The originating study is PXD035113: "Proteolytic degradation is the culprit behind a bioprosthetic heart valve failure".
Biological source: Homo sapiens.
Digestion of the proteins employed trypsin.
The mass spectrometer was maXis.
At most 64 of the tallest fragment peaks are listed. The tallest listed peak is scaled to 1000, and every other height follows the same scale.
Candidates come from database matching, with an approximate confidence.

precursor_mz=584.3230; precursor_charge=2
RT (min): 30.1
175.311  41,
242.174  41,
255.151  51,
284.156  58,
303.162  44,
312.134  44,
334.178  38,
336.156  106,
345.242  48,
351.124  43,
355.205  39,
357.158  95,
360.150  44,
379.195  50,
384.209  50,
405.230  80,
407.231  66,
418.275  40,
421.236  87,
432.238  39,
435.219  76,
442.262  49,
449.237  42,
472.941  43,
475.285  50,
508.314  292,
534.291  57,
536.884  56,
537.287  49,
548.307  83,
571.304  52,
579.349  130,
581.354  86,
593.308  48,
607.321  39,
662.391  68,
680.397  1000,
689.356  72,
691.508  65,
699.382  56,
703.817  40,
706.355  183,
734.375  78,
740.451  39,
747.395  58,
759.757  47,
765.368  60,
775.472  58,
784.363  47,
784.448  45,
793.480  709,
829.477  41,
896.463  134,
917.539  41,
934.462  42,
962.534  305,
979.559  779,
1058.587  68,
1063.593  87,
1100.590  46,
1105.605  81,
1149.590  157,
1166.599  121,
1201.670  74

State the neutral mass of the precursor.
In daltons, 1166.631, from (m/z − 1.00728) × 2.

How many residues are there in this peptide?
Residues: 10.

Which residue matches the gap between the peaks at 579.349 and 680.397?
Delta = 101.048; match: threonine (T) (residue mass 101.048).

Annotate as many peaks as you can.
[(508.314, "y4"), (579.349, "y5 +A"), (680.397, "y6 +T"), (793.480, "y7 +L"), (979.559, "y8 +W"), (662.391, "y6-H2O"), (775.472, "y7-H2O"), (962.534, "y8-NH3"), (357.158, "b3-H2O"), (334.178, "internal AYV"), (336.156, "internal TAY"), (449.237, "internal LTAY")]

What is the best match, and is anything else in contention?
STWLTAYVVK (prob. 99%)